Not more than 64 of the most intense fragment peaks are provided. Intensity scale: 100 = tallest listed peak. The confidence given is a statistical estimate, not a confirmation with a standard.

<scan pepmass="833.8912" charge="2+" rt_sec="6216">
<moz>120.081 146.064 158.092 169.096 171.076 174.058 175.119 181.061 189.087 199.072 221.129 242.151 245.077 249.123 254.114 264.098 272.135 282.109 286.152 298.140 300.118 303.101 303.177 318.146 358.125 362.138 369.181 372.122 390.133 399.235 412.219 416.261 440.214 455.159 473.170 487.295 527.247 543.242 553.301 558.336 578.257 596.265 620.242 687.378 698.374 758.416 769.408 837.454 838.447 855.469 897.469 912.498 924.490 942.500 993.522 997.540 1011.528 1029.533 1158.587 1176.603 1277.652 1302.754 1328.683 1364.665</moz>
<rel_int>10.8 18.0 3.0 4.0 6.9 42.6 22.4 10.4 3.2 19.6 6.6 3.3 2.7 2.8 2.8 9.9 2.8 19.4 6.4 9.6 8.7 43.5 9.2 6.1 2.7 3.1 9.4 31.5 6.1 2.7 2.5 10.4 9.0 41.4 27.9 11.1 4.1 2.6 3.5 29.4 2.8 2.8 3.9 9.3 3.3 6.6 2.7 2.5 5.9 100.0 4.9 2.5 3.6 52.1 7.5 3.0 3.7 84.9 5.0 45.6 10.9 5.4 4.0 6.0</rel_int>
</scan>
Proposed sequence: [+42.0106]-MESTFSSPAEAALQR 0.99
Modified residues: acetylation on the N-terminus | Error: +0.6 ppm | Matched intensity: 78% | Bond coverage: 14 of 14 | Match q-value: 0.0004 | Protein: 2-(3-amino-3-carboxypropyl)histidine synthase subunit 2 (Dph2, Q9CR25) | Organism: Mus musculus | Residues the ladder does not order: none
Peak identities: 855.469 is y8 | 1029.533 is y10 | 942.500 is y9 | 1176.603 is y11 | 303.101 is b2 | 174.058 is b1 | 372.122 is b3-H2O | 558.336 is y5 | 473.170 is b4-H2O | 175.119 is y1 | 146.064 is a1 | 487.295 is y4 | 1277.652 is y12 | 120.081 is immonium F | 416.261 is y3 | 298.140 is internal PAE | 687.378 is y6 | 303.177 is y2 | 440.214 is internal PAEAA | 171.076 is internal ST-H2O | 221.129 is internal TF-CO | 758.416 is y7 | 286.152 is y2-NH3 | 390.133 is b3 | 838.447 is y8-NH3 | 1158.587 is y11-H2O | 169.096 is internal PA | 620.242 is b5-H2O | 1011.528 is y10-H2O | 924.490 is y9-H2O | 553.301 is internal PAEAAL | 242.151 is internal LQ | 189.087 is internal ST | 362.138 is a3 | 158.092 is y1-NH3 | 249.123 is internal TF | 399.235 is y3-NH3 | 837.454 is y8-H2O

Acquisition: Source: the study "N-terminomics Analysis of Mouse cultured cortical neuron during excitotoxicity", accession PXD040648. Origin (species): Mus musculus. Experimental condition: strain: C57BL/6; material: primary cortical neurons (embryonic, 7 days in vitro); medium: neurobasal medium with B27; extract: N-terminal peptide enrichment (TAILS); fraction: fraction 1. Cleavage enzyme: trypsin. Spectra were recorded on LTQ Orbitrap using HCD fragmentation.